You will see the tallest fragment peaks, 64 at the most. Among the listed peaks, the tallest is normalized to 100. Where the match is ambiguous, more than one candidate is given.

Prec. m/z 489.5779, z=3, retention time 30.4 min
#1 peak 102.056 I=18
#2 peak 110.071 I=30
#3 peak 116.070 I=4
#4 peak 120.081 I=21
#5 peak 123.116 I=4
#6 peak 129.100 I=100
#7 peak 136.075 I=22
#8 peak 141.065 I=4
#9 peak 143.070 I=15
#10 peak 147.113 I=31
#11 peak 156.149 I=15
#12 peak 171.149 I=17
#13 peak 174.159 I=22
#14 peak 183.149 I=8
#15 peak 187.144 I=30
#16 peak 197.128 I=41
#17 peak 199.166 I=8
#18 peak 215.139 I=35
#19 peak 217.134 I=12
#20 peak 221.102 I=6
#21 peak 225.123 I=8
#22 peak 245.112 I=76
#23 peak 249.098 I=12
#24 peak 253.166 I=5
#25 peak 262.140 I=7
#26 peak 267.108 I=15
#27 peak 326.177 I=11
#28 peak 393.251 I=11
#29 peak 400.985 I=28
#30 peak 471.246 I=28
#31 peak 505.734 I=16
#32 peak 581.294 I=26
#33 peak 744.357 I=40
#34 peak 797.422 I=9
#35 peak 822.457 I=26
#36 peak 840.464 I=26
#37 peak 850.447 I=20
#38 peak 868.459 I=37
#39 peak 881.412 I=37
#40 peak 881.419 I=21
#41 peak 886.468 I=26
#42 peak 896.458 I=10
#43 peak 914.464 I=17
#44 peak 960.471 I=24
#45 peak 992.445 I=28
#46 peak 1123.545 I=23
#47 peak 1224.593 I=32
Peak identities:
- 147.113: y1+ +K
- 581.294: y5+
- 744.357: y6+ +Y
- 881.412: y7+ +H
- 505.734: y8++ +E
- 1123.545: y9+ +L
- 1224.593: y10+ +T
- 992.445: y8-H2O+
- 225.123: b2-H2O+
- 102.056: a1+
- 215.139: a2+
- 110.071: Imm-H
- 120.081: Imm-F
- 136.075: Imm-Y
ID: ELTLEHYGFTEK 0.99
Chemical formula: C67H99N15O22 | Monoisotopic mass: 1465.7089 Da | Intensity explained: 35% | Backbone bonds with an ion: 7 of 11 | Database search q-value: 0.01 | Measured neutral mass: 1465.712 Da

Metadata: Proteolysis was carried out with trypsin.